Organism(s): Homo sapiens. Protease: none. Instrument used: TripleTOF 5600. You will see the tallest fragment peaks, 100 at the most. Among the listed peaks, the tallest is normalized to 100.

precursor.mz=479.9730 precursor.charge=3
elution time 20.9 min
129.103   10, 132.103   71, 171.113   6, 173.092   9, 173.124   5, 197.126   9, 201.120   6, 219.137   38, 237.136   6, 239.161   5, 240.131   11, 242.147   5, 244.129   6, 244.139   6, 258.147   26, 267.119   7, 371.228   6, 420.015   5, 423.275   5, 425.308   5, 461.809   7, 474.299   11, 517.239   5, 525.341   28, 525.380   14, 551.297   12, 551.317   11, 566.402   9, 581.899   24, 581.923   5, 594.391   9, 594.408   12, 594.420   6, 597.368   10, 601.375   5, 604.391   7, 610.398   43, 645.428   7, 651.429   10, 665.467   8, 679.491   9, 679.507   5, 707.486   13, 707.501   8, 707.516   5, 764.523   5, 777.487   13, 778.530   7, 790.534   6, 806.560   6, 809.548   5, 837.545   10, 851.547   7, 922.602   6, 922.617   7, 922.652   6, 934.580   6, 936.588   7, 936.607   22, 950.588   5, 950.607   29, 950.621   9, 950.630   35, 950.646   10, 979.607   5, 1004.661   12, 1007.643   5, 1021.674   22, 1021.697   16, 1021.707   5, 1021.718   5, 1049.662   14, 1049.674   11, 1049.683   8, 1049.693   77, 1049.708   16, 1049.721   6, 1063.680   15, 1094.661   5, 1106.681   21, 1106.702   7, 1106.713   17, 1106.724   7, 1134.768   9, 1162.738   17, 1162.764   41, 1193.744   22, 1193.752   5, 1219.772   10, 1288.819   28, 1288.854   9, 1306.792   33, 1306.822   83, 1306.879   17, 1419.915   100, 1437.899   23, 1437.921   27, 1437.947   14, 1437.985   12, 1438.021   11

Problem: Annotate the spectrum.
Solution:
| m/z | ion |
|---|---|
| 132.103 | y1 +L |
| 219.137 | y2 +S |
| 594.408 | b5 |
| 707.486 | b6 +I |
| 950.621 | b9 +TAA |
| 1049.683 | b10 +V |
| 525.341 | b10++ |
| 1162.764 | b11 +I |
| 1219.772 | b12 +G |
| 610.398 | b12++ |
| 1306.822 | b13 +S |
| 201.120 | y2-H2O |
| 258.147 | y3-H2O |
| 371.228 | y4-H2O |
| 790.534 | b7-H2O |
| 1288.819 | b13-H2O |
| 922.617 | a9 |
| 1134.768 | a11 |
| 474.299 | precursor-NH3+++ |
| 1437.921 | precursor |
| 244.129 | int TAA |

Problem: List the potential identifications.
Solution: LPRKVITAAVIGSL (confident, 99%)